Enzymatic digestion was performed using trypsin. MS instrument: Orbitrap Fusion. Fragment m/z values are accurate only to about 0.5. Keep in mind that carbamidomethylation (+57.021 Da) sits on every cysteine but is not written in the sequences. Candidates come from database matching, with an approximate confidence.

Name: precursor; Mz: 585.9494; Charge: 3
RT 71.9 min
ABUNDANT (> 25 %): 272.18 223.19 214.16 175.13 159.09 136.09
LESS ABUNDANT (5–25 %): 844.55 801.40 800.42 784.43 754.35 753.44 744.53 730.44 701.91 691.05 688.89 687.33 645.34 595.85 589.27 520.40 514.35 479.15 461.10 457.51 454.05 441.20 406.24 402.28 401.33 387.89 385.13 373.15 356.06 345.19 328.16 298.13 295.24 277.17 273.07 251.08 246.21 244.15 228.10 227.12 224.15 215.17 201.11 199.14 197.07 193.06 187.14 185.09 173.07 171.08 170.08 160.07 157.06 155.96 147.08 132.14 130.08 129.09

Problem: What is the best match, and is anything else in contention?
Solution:
#1 SYEWYLLPDEERR, probability 0.99

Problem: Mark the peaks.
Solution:
m/z 136.09: imm(Y)
m/z 157.06: y1-H2O
m/z 159.09: imm(W)
m/z 175.13: y1
m/z 223.19: a2
m/z 251.08: b2
m/z 295.24: y4^2
m/z 401.33: y6^2
m/z 514.35: y8^2
m/z 589.27: y4
m/z 595.85: y9^2
m/z 687.33: y5-NH3
m/z 688.89: y10^2
m/z 753.44: y11^2

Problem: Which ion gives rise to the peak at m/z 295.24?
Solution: The annotation at m/z 295.24 is y4^2, which stands for the last 4 residues (EERR), charge 2+.

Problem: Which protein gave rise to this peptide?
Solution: Coproheme decarboxylase (chdC, A0QW25), residues 138 to 150.

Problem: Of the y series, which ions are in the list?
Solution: y1, y4, y6, y8, y9, y10 and y11.